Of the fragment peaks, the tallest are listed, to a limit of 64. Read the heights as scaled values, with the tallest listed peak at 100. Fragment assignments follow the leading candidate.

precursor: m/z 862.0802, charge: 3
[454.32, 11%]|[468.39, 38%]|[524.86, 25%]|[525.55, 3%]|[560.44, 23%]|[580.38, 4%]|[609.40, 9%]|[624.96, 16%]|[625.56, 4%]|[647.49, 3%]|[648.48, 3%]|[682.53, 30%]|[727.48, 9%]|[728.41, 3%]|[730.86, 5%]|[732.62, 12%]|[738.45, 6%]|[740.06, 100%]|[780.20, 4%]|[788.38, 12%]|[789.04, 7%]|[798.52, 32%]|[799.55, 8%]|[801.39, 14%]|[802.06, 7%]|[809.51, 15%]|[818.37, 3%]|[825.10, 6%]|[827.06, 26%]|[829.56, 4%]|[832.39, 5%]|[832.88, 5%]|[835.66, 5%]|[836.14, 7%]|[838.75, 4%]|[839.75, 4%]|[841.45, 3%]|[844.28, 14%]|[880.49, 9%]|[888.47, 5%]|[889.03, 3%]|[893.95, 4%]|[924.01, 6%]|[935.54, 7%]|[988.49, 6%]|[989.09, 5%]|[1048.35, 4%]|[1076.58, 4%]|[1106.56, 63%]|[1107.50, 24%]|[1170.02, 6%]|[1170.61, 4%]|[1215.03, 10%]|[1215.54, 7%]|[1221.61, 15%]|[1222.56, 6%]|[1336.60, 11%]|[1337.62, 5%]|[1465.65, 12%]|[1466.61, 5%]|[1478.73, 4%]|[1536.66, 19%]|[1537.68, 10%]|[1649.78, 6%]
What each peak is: 468.39 is b5++, 524.86 is b6++, 560.44 is b7++, 580.38 is b2, 609.40 is y5, 624.96 is b8++, 682.53 is b9++, 727.48 is b3, 728.41 is b3 isotope, 738.45 is y6, 740.06 is b10++, 788.38 is b11++, 798.52 is b4, 799.55 is b4 isotope, 809.51 is y7, 844.28 is b12-H2O++ or b12-NH3++, 880.49 is y8, 888.47 is b13++, 893.95 is y16++, 924.01 is b14++, 935.54 is b5, 988.49 is b15++, 1076.58 is y19++, 1106.56 is y10, 1107.50 is y10 isotope, 1170.02 is b18++, 1221.61 is y11, 1222.56 is y11 isotope, 1336.60 is y12, 1337.62 is y12 isotope, 1465.65 is y13, 1466.61 is y13 isotope, 1478.73 is b10, 1536.66 is y14, 1537.68 is y14 isotope, 1649.78 is y15
Best hit: (+304.21)-QFFAHLAEDDPEAAETFDRA
Conf.: 99%
Runners-up: none found
PTMs: a TMTpro tag on the N-terminus
Formula: C109[13C]7H167N27[15N]2O38
Calculated monoisotopic mass: 2583.2202 Da
Error: -0.6 ppm
Share of listed intensity explained: 76%
Bonds covered: 16 of 19
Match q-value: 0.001
Organism: Streptomyces formicae
Observed mass: 2583.219 Da
Order not shown by the fragments: T16-D18, R19-A20

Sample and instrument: Derived from Streptomyces formicae. Conditions of this sample: material: whole-cell biomass; medium: SFM agar; time: 5 days growth. Digestion: trypsin. Instrument: Orbitrap Eclipse, CID. Fragment m/z values are accurate only to about 0.5.